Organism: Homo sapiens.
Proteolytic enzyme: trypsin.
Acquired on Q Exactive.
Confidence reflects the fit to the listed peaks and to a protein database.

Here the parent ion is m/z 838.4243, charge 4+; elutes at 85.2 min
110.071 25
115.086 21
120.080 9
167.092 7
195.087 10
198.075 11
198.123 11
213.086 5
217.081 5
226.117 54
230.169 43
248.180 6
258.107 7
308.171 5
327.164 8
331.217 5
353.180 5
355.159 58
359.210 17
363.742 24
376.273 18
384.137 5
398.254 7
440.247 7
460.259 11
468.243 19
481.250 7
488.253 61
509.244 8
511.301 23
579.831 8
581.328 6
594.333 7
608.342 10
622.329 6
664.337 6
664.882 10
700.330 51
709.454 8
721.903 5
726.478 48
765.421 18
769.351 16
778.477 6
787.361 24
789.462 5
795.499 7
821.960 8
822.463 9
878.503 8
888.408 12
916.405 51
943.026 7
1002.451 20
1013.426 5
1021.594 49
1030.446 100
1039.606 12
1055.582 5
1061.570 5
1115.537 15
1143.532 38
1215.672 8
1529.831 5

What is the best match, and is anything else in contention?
{"(tmt)-EEPDSENIPQELLSNLGHPES(ph)PPRK(tmt)": "confident"}

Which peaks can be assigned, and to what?
110.071 (imm(H)), 167.092 (int GH-CO), 195.087 (int GH), 198.123 (int PQ-CO), 213.086 (int PD), 217.081 (int SE), 226.117 (int PQ), 230.169 (intact tag), 258.107 (int QE), 308.171 (int LGH), 331.217 (a1), 355.159 (int PQE), 359.210 (b1), 363.742 (y4++), 376.273 (y1), 398.254 (y5-H3PO4++), 460.259 (a2), 468.243 (int IPQE), 488.253 (b2), 511.301 (y7-H3PO4++), 579.831 (y8-H3PO4++), 581.328 (int PQELL), 608.342 (y9-H3PO4++), 664.882 (y10-H3PO4++), 700.330 (b4), 709.454 (y4-NH3), 721.903 (y11-H3PO4++), 726.478 (y4), 765.421 (y12-H3PO4++), 769.351 (b5-H2O), 787.361 (b5), 795.499 (y5-H3PO4), 821.960 (y13-H3PO4++), 822.463 (y13-H3PO4++ isotope), 878.503 (y14-H3PO4++), 888.408 (a6), 916.405 (b6), 943.026 (y15-H3PO4++), 1002.451 (a7), 1013.426 (b7-NH3), 1021.594 (y7-H3PO4), 1030.446 (b7), 1055.582 (y17-H3PO4++), 1115.537 (a8), 1143.532 (b8), 1215.672 (y9-H3PO4), 1529.831 (y12-H3PO4)

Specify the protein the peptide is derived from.
S-phase kinase-associated protein 2 (SKP2, Q13309), residues 44 to 68.

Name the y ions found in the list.
y1 and y4.